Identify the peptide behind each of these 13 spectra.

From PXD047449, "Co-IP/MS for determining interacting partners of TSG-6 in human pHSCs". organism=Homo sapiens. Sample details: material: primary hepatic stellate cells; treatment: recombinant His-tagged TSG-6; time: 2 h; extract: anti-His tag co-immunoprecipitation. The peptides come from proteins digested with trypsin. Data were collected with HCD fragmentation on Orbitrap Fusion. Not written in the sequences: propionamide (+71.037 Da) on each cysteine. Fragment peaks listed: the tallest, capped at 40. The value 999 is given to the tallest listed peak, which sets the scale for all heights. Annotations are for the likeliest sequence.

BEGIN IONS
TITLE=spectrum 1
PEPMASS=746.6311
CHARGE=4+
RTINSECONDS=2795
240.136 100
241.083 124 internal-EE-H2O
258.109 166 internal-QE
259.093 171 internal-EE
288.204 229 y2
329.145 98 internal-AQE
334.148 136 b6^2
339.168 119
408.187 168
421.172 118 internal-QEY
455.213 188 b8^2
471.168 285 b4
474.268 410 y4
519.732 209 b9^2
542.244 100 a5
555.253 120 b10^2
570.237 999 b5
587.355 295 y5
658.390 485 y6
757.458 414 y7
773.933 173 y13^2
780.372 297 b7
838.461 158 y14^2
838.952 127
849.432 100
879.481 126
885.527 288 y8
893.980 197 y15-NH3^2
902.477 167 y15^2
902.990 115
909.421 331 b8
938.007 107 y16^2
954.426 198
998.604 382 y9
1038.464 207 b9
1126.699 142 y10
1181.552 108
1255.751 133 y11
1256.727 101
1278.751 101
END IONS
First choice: DHAM[Oxidation]VPLEEAAQEYQEKLQVALGELR
Estimated probability: 0.99
Protein match: E3 ubiquitin-protein ligase TRIM21 (TRIM21, P19474) | Species: Homo sapiens | Order taken from the database: D1-M4, Y14-Q15, G23-E24, L25-R26

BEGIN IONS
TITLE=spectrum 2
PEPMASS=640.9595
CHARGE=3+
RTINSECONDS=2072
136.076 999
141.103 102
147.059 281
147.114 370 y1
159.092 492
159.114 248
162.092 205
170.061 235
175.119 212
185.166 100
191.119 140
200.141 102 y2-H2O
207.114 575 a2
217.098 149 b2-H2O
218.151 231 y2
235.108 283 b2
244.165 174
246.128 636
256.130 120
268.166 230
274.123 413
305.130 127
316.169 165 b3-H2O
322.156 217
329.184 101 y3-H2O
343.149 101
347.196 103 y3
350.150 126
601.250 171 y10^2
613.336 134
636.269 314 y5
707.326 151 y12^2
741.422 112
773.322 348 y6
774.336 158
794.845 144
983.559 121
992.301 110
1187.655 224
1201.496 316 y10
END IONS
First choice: FSVCVLGDQQHCDEAK
Estimated probability: 0.99
Protein match: Large ribosomal subunit protein uL1 (RPL10A, P62906) | Species: Homo sapiens | Order taken from the database: F1-S2, V3-C4, V5-L6, G7-Q10, C12-D13

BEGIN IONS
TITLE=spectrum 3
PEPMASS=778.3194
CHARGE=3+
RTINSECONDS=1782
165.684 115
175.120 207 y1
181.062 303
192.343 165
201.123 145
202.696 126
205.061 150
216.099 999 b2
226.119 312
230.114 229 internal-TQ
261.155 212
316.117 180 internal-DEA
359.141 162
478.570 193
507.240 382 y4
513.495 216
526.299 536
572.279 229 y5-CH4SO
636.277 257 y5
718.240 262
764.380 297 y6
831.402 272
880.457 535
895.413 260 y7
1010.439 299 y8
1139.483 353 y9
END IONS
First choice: SQM[Oxidation]TQEASDEAEDMKEAM[Oxidation]NR
Estimated probability: 0.90
Protein match: Ankycorbin (RAI14, Q9P0K7) | Species: Homo sapiens | Order taken from the database: S1-Q2, M3-A11, A17-N19

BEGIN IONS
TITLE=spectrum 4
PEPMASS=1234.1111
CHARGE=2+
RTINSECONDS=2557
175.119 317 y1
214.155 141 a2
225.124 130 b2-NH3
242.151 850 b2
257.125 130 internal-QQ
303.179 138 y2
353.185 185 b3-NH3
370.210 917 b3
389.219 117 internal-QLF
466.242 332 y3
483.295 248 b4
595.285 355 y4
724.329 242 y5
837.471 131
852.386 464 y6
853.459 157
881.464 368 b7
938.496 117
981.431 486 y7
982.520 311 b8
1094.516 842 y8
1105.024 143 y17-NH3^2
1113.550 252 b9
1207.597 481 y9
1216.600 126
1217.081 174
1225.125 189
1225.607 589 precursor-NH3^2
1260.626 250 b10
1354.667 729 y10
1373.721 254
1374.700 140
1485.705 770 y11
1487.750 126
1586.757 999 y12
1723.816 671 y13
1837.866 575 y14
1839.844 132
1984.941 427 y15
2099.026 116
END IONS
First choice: LQQLFNHTMFILEQEEYQR
Estimated probability: 0.99
Order taken from the database: L1-Q2

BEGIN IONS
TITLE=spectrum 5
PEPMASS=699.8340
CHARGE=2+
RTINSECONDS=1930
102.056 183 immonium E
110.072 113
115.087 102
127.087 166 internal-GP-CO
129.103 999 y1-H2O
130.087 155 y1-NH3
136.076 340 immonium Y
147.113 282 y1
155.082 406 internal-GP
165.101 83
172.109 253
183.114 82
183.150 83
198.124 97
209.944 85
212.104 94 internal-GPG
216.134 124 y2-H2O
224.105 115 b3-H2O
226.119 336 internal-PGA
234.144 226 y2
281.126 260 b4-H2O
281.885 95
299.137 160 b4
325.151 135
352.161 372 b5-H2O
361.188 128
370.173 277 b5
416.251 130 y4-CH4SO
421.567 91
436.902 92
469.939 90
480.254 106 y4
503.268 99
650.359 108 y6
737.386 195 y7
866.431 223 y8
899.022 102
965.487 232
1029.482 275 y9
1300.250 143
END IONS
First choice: SGPGAYESGIM[Oxidation]VSK
Estimated probability: 0.99
Protein match: Voltage-dependent calcium channel subunit alpha-2/delta-1 (CACNA2D1, P54289) | Species: Homo sapiens | Order taken from the database: S1-G4, G9-I10, M11-V12

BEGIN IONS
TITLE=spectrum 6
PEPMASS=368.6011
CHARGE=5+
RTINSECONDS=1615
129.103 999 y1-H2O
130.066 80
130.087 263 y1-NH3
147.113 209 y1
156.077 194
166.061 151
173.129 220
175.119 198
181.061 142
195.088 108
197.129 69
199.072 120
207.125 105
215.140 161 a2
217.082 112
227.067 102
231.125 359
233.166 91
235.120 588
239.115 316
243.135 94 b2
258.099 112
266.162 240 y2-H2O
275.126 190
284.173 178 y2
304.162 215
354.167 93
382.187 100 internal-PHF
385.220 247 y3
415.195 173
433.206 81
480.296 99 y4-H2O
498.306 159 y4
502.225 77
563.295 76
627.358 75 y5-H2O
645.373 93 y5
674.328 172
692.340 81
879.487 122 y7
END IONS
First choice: LEDTVKHHPHFLTHK
Estimated probability: 0.99
Protein match: Unconventional myosin-Ic (MYO1C, O00159) | Species: Homo sapiens | Order taken from the database: L1-E2, D3-H8, P9-H10

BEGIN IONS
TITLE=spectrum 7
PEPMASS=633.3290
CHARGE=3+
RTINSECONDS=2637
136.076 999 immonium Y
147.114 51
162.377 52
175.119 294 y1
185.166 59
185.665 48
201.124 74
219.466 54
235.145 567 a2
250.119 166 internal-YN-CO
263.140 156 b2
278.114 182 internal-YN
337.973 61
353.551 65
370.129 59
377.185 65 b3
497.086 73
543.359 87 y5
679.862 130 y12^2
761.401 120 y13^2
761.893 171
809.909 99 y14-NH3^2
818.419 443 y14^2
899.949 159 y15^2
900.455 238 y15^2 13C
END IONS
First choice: VYNYMNAVERDLAALR
Estimated probability: 0.90
Protein match: Cytospin-A (SPECC1L, Q69YQ0) | Species: Homo sapiens | Order taken from the database: M5-D11, L12-L15

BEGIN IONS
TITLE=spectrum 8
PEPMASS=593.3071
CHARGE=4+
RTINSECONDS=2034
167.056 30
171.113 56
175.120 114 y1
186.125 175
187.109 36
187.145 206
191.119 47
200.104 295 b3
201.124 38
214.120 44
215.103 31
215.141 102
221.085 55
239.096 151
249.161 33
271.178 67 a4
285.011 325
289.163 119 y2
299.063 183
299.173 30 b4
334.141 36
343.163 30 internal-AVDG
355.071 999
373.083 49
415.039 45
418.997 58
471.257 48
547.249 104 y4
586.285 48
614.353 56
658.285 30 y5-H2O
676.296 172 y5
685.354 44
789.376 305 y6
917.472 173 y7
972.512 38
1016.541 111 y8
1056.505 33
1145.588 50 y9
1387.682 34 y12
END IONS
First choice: GAAVDGGKLDVGNAEVKLEEENR
Estimated probability: 0.99
Protein match: B-cell receptor-associated protein 31 (BCAP31, P51572) | Species: Homo sapiens | Order taken from the database: G1-A3, D5-V11, G12-A14

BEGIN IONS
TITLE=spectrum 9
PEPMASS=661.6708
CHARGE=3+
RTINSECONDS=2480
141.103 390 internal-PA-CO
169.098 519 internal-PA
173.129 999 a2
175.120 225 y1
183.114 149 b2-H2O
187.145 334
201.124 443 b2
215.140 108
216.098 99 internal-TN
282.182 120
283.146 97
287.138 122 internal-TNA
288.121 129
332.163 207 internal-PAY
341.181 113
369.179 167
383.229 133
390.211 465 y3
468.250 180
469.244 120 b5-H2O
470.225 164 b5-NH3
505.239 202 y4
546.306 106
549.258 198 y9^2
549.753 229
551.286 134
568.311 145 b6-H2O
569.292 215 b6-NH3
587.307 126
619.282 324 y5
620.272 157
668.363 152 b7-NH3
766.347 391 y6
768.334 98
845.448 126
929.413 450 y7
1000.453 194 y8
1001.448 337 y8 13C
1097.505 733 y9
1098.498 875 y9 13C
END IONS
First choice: TVTNAVVTVPAYFNDSQR isolated at M+1
Estimated probability: 0.90
Order taken from the database: T1-V2, T3-V9, S16-Q17

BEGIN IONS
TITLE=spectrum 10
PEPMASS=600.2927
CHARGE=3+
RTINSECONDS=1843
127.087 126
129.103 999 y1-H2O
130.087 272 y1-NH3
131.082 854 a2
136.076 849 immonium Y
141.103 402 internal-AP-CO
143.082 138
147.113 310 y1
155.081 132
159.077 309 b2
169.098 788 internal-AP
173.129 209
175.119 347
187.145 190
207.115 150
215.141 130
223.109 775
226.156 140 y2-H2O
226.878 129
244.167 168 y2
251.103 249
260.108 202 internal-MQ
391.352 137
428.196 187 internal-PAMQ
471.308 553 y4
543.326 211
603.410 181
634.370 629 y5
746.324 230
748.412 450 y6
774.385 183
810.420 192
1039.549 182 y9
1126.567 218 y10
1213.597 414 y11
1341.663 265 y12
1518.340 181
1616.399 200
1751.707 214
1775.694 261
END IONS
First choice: SAPAMQSSGSFNYARPK
Estimated probability: 0.99
Protein match: Palladin (PALLD, Q8WX93) | Species: Homo sapiens | Order taken from the database: S1-A2, P3-M5, G9-F11, A14-R15

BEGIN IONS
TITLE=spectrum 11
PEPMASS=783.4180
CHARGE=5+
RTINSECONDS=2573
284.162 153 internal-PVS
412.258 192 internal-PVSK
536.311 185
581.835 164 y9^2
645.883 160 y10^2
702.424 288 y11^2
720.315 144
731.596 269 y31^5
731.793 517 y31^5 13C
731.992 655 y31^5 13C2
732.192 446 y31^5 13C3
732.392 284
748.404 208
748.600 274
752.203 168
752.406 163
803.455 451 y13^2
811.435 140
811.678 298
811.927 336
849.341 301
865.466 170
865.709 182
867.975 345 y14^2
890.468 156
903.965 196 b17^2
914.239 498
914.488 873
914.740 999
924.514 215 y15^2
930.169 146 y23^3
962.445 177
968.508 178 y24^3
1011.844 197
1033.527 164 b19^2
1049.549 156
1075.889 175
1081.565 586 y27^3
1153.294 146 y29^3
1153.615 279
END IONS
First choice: GTTPVSKPLEDIEARPDMQLESDLKLDRLETFLR
Estimated probability: 0.90
Protein match: Supervillin (SVIL, O95425) | Species: Homo sapiens | Order taken from the database: G1-T3, P4-V5, S6-K7, P8-E10, I12-D17, M18-Q19, S22-D23, L26-R34

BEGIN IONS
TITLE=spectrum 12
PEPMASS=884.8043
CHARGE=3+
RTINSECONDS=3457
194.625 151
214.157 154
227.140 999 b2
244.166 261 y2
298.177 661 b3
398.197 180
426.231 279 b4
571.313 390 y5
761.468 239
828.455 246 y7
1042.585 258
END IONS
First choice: [Acetyl]-AIAQLATEYVFSDFLLKEPTEPK
Estimated probability: 0.90
Protein match: Pannexin-1 (PANX1, Q96RD7) | Species: Homo sapiens | Order taken from the database: A1-I2, L5-L16, K17-E18, P19-E21, P22-K23

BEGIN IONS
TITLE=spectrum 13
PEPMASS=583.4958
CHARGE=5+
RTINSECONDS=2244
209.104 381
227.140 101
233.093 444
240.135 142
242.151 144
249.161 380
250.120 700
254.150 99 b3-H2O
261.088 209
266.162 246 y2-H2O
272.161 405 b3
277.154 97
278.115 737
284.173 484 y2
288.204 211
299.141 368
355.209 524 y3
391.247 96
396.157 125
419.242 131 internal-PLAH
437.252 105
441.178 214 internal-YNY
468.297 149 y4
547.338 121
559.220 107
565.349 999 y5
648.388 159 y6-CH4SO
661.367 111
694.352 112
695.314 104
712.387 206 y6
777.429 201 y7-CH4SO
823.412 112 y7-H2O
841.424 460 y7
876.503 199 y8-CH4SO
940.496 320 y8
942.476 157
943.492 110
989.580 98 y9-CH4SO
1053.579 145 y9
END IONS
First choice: TGLYNYYDDEKEKLQIVEM[Oxidation]PLAHK
Estimated probability: 0.90
Protein match: Serpin H1 (SERPINH1, P50454) | Species: Homo sapiens | Order taken from the database: T1-L3, Y4-Q15, H23-K24